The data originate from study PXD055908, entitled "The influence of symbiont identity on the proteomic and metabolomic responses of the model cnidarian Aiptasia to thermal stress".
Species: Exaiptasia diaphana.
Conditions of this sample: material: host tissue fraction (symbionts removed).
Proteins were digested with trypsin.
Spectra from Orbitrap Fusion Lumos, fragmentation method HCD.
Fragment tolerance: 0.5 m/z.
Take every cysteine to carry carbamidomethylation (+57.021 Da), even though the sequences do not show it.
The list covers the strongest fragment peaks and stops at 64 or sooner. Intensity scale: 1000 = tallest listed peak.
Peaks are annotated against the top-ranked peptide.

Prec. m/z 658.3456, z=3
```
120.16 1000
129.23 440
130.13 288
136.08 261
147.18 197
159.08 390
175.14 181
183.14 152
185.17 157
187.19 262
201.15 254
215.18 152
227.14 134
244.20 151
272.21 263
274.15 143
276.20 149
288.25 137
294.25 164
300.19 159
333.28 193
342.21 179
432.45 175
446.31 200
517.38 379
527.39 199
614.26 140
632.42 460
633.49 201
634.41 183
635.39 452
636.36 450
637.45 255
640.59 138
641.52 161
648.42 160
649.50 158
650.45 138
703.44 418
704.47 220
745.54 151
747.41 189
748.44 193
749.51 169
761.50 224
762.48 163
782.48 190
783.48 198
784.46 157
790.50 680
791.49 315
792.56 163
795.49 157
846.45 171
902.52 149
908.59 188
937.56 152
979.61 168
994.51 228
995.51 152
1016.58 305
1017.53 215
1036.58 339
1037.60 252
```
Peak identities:
120.16  immonium F
175.14  y1
244.20  y2-H2O
333.28  y3
446.31  y4
517.38  y5
632.42  y6
633.49  y6 M+1
703.44  y7
704.47  y7 M+1
761.50  b8
790.50  y8
791.49  y8 M+1
908.59  b9
937.56  y9
979.61  b10
994.51  y10
995.51  y10 M+1
1036.58  b11
1037.60  b11 M+1
Best hit: IGAPHSVVFAGFSADALASR
Est. probability: 0.99
Calculated monoisotopic mass: 1972.0167 Da | Precursor mass error: -0.9 ppm | Intensity explained: 40% | Cleavages seen: 11 of 19 | From protein: Acetyl-coenzyme A synthetase (A0A913XKK6) | Order not shown by the fragments: I1-V8, A18-S19